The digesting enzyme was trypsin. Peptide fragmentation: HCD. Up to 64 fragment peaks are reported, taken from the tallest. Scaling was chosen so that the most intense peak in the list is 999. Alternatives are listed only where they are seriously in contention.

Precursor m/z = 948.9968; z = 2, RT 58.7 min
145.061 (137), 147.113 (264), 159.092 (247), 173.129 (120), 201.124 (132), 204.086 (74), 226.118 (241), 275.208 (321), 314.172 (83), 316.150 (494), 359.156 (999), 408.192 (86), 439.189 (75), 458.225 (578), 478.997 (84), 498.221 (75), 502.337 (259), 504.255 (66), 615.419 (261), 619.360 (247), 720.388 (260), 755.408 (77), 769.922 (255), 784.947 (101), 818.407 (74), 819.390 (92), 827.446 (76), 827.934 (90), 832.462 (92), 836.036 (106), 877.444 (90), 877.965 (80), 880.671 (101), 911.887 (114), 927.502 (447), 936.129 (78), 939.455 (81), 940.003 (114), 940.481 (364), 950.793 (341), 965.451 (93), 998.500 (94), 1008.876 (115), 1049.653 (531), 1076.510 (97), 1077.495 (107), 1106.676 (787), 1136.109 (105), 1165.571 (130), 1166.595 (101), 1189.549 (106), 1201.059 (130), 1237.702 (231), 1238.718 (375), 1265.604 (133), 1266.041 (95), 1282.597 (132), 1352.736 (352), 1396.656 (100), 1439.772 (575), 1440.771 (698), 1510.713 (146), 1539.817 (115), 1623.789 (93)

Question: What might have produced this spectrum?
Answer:
1. (carb)-TVDVSDMGPSHIINIKK (secure, 99%)

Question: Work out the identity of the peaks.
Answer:
ion	m/z
b(1)+	145.06
y(1)+	147.11
b(2)-H2O+	226.12
y(2)+	275.21
int. VDV	314.17
b(3)+	359.16
b(4)+	458.23
y(4)+	502.34
y(5)+	615.42
y(11)++	619.36
y(13)++	720.39
y(14)++	769.92
y(15)++	827.45
prec-H2O++	940.00
prec-NH3++	940.48
y(9)+	1049.65
y(10)+	1106.68
y(11)+	1237.70
y(12)+	1352.74
y(13)+	1439.77
y(13)+ iso1	1440.77

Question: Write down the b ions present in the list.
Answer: b1, b3 and b4.

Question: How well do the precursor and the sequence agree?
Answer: We calculate m/z 948.9960, so the error is +0.8 ppm.